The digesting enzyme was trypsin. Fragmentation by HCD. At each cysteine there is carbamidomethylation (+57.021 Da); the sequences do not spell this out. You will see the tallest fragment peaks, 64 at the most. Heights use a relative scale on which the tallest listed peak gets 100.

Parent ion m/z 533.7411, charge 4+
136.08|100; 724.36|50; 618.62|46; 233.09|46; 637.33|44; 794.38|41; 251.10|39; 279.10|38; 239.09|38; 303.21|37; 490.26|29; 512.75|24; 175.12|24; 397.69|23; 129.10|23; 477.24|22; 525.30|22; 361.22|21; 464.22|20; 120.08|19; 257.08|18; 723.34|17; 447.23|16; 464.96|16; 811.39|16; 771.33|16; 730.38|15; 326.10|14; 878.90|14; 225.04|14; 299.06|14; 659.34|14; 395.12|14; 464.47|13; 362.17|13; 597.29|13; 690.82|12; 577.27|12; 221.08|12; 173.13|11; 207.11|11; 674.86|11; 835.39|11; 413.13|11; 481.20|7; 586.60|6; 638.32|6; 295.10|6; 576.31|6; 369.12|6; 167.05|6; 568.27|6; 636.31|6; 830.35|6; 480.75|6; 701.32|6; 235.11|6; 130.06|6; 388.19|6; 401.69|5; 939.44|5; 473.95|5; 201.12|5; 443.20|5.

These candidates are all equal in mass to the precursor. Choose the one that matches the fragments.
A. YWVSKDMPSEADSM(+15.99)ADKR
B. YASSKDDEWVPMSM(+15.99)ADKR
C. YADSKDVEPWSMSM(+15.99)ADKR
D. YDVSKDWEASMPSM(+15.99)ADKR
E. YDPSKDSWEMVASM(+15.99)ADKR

Choose E, YDPSKDSWEMVASM(+15.99)ADKR.

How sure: 99%
Fragment annotation:
m/z 175.12: y1+ +R
m/z 303.21: y2+ +K
m/z 636.31: y5+ +M(+15.99)AD
m/z 723.34: y6+ +S
m/z 362.17: y6++
m/z 794.38: y7+ +A
m/z 397.69: y7++
m/z 447.23: y8++ +V
m/z 512.75: y9++ +M
m/z 577.27: y10++ +E
m/z 771.33: y13++ +DSW
m/z 835.39: y14++ +K
m/z 878.90: y15++ +S
m/z 618.62: y16+++ +P
m/z 464.22: y16++++
m/z 279.10: b2+ +YD
m/z 659.34: y6-CH4SO+
m/z 730.38: y7-CH4SO+
m/z 480.75: y9-CH4SO++
m/z 481.20: b8-H2O++
m/z 251.10: a2+
m/z 701.32: int PSKDSW
m/z 136.08: Imm-Y
m/z 464.47: y16++++ iso1